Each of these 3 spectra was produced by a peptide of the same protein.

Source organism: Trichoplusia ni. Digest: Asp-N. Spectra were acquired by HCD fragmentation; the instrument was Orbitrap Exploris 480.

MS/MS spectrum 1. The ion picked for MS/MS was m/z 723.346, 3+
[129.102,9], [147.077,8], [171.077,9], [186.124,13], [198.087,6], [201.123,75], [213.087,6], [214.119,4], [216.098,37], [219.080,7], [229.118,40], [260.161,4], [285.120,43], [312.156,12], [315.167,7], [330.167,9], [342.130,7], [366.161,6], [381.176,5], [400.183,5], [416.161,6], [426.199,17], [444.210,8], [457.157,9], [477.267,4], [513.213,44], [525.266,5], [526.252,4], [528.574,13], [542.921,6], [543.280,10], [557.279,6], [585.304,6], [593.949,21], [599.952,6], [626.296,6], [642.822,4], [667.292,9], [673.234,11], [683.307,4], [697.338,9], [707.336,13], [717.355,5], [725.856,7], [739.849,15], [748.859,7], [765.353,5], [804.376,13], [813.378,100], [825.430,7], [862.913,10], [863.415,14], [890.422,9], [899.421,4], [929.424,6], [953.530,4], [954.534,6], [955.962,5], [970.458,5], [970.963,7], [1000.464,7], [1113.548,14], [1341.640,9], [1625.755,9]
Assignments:
y2 285.120
y3 416.161
y4 513.213
y5 626.296
y6 697.338
y7 825.430
y8 953.530
y8++ 477.267
y10++ 585.304
y11++ 642.822
y12++ 707.336
y14 1625.755
y14++ 813.378
y15++ 862.913
y17++ 970.458
b2 229.118
b3 330.167
b4 444.210
b5 543.280
y14-H2O++ 804.376
b3-H2O 312.156
b4-H2O 426.199
b5-H2O 525.266
b5-NH3 526.252
a2 201.123
internal NV-CO 186.124
internal TN-H2O 198.087
internal PD 213.087
internal NV 214.119
internal TN 216.098
internal TNV 315.167
internal PDE 342.130
internal PMH 366.161
internal PDED 457.157
internal PDEDTD 673.234
y15++ isotope 863.415
y17++ isotope 970.963
Rank 1: DLTNVPDEDTDKKALPMHE
Confidence in the match: secure, 99%
Runners-up: -

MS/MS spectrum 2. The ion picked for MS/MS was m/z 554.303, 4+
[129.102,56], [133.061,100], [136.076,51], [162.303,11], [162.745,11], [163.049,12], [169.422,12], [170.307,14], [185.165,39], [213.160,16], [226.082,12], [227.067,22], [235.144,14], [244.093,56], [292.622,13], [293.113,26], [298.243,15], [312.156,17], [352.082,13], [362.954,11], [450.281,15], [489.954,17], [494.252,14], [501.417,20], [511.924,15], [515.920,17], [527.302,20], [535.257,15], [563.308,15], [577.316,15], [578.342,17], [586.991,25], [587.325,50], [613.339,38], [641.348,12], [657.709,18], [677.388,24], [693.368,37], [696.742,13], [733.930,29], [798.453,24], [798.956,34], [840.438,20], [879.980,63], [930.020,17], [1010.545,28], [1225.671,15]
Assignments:
y3 450.281
y4 578.342
y5 693.368
y6 840.438
y8 1010.545
y10 1225.671
y10++ 613.339
y11++ 677.388
y12++ 733.930
y13++ 798.453
y14++ 879.980
y14+++ 586.991
y16+++ 657.709
b2 244.093
y1-H2O 129.102
b2-H2O 226.082
b2-NH3 227.067
internal LV-CO 185.165
internal LV 213.160
internal YE 293.113
Y immonium 136.076
y14+++ isotope 587.325
y13++ isotope 798.956
Rank 1: DQLVYELKSKGIFDQFRK
Confidence in the match: secure, 99%
Runners-up: -

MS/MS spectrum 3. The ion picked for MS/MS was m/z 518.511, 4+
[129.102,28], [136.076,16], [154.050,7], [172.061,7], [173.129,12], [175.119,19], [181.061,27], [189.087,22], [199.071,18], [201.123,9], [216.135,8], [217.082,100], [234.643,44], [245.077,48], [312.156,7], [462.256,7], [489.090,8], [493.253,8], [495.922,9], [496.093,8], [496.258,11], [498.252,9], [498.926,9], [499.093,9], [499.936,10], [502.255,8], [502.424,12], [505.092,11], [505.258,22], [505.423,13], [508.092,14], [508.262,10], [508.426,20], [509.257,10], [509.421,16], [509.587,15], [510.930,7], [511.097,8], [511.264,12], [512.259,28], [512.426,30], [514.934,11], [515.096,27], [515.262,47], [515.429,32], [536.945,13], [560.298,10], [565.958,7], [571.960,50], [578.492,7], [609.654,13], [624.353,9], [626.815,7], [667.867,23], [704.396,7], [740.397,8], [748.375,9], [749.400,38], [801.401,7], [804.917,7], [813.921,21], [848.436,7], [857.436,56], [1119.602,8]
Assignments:
y4 462.256
y6 704.396
y10 1119.602
y11++ 624.353
y12++ 667.867
y13++ 749.400
y13+++ 499.936
y14++ 813.921
y15++ 857.436
y15+++ 571.960
y16+++ 609.654
b2 245.077
y2-H2O 201.123
y13-H2O++ 740.397
y14-H2O++ 804.917
y15-H2O++ 848.436
a2 217.082
Y immonium 136.076
Rank 1: DEISEYSKASEKNKKDSL
Confidence in the match: secure, 99%
Runners-up: -

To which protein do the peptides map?
Biorientation of chromosomes in cell division protein 1-like 1 isoform X1 (LOC113494958, A0A7E5VM79).

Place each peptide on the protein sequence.
DQLVYELKSKGIFDQFRK (15-32), DLTNVPDEDTDKKALPMHE (210-228), DEISEYSKASEKNKKDSL (869-886).

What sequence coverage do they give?
Coverage 4% (55/1271 residues).